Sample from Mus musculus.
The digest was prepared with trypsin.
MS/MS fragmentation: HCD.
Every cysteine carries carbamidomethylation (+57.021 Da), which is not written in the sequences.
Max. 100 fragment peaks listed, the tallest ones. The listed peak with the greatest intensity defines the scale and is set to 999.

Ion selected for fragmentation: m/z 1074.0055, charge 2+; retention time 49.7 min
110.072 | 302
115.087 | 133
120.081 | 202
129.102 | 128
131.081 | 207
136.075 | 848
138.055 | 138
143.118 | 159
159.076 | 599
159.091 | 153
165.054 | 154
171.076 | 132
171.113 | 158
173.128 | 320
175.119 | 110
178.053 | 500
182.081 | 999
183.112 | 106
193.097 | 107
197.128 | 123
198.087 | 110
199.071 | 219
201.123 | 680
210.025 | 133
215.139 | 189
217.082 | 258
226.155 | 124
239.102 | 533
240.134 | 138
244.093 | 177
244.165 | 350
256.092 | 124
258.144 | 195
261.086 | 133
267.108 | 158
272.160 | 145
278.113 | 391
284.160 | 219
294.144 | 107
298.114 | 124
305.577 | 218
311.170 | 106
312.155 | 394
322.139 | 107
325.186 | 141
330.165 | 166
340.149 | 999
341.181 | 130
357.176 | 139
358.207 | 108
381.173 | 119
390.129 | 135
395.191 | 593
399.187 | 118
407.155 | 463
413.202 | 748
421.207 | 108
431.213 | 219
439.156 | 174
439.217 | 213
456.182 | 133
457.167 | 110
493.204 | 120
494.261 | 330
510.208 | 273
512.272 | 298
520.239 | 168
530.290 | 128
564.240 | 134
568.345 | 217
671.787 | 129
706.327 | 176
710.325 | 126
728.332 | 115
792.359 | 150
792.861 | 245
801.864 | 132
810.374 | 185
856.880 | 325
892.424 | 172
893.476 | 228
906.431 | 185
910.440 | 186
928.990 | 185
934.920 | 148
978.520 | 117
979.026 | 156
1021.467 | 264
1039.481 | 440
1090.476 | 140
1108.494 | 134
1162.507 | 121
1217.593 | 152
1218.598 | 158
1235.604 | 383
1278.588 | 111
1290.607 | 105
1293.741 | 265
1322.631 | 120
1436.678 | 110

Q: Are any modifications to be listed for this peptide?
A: Negative.

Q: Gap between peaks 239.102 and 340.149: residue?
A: A difference of 101.047 is observed; it matches threonine (T), residue mass 101.048.

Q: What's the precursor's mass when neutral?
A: Take the m/z, subtract 1.00728, multiply what remains by 2, and you get 2145.996 Da.

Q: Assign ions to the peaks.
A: imm H (110.072); imm Y (136.075); imm W (159.091); y1 (182.081); b2-H2O (199.071); b2 (217.082); y2 (239.102); internal-TVG-H2O (240.134); internal-TVG (258.144); internal-AVT (272.160); internal-PVS (284.160); b3-H2O (312.155); y3-H2O (322.139); b3 (330.165); y3 (340.149); b4-H2O (413.202); y4-H2O (421.207); b4 (431.213); y4 (439.217); internal-GWHE (510.208); b5-H2O (512.272); b13-NH3²⁺ (710.325); b16-H2O²⁺ (810.374); b8-H2O (892.424); b8 (910.440); b9-H2O (1021.467); b9 (1039.481); b11-H2O (1217.593); b11-H2O M+1 (1218.598); b11 (1235.604); b12 (1322.631); b13 (1436.678)

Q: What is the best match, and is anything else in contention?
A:
1. ESITVGWHEPVSNGGSAVTGY 99%

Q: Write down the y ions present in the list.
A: y1, y2, y3 and y4.

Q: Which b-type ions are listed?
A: b2, b3, b4, b8, b9, b11, b12 and b13.

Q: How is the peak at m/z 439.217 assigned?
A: Peak m/z 439.217 -> y4: the last 4 residues (VTGY), charge 1+.

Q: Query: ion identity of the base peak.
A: The peak at m/z 182.081 is assigned to y1, which represents the last residue (Y), charge 1+.